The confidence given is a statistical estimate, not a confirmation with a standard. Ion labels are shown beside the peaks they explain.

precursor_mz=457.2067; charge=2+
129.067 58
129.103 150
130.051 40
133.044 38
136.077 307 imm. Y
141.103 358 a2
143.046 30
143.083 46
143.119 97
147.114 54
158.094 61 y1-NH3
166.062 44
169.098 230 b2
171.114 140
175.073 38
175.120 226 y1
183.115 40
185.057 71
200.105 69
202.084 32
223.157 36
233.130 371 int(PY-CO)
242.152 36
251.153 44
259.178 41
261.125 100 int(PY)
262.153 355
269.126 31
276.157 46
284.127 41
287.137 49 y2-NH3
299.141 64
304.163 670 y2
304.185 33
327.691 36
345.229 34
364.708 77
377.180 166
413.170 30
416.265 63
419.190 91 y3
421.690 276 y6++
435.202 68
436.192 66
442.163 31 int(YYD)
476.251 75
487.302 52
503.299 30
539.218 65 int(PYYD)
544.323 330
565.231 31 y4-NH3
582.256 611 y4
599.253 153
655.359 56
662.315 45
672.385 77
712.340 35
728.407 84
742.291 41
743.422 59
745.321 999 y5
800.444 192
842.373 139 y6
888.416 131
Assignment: APYYDER
P(correct): 99%
Elemental formula: C41H56N10O14
Monoisotopic mass: 912.3977 Da
Precursor error: +1.2 ppm
Share of listed intensity explained: 56%
Cleavages seen: 6 of 6
Taxon: Trichoplusia ni
Termini: one end was not made by the enzyme
Residues whose order the peaks leave open: none

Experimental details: The origin of the sample is Trichoplusia ni. Experimental condition: strain: High Five cells; material: purified recombinant human UBR4/KCMF1/CALM1 complex with copurified insect proteins; extract: HisTrap affinity and size-exclusion purification. Protein cleavage by trypsin. Run on Orbitrap Exploris 480, fragmented with HCD.